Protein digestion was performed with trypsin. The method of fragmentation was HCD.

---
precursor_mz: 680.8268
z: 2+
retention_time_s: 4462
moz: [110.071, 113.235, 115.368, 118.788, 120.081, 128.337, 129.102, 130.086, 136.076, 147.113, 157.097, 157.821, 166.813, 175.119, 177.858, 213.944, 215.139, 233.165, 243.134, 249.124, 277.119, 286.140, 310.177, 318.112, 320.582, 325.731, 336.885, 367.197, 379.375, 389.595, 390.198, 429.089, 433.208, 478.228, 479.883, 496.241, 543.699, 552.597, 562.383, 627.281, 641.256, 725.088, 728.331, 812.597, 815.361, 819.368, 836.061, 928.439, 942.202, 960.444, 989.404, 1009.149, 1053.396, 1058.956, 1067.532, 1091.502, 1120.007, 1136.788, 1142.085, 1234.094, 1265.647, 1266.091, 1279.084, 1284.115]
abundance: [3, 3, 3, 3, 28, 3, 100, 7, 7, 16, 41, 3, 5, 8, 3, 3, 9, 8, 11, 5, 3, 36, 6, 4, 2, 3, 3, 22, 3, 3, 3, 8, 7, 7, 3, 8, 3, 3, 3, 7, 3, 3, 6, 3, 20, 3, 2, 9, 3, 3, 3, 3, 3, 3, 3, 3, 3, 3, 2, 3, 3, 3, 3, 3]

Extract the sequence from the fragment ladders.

Since the precursor at m/z 680.8268 has charge 2+, its neutral mass is 1359.639 Da.

Reading from the C-terminal end, the y series starts at water plus a proton (19.018):
y1 147.113: +128.095 = K
y2 310.177: +163.064 = Y
y3 367.197: +57.020 = G
y4 496.241: +129.044 = E
y5 627.281: +131.040 = M
y6 728.331: +101.050 = T
y7 815.361: +87.030 = S
y8 928.439: +113.078 = L/I
Gap from the last y ion to MH+: 432.21 = an unresolved gap

Start at 1.007 (a proton) and follow the b series from the N-terminus:
b 157.097: +156.090 = maybe R, or G + V; order not shown
b 286.140: +129.043 = E
b 433.208: +147.068 = F

What the steps support is [156.090 Da]EFLSTMEGYK; they leave the rest open. Leu and Ile weigh the same, so both are written L.

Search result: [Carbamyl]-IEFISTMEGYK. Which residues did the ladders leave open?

156.090 = [Carbamyl]-I (calculated 156.090)
Peptide mass: 1359.638 Da (calculated).

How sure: confident, 99%
Matched peaks: 120.081 = F immonium | 129.102 = a1 | 130.086 = y1-NH3 | 136.076 = Y immonium | 147.113 = y1 | 157.097 = b1 | 249.124 = internal EF-CO | 277.119 = internal EF | 286.140 = b2 | 310.177 = y2 | 318.112 = internal MEG | 367.197 = y3 | 433.208 = b3 | 478.228 = y4-H2O | 496.241 = y4 | 627.281 = y5 | 728.331 = y6 | 815.361 = y7 | 928.439 = y8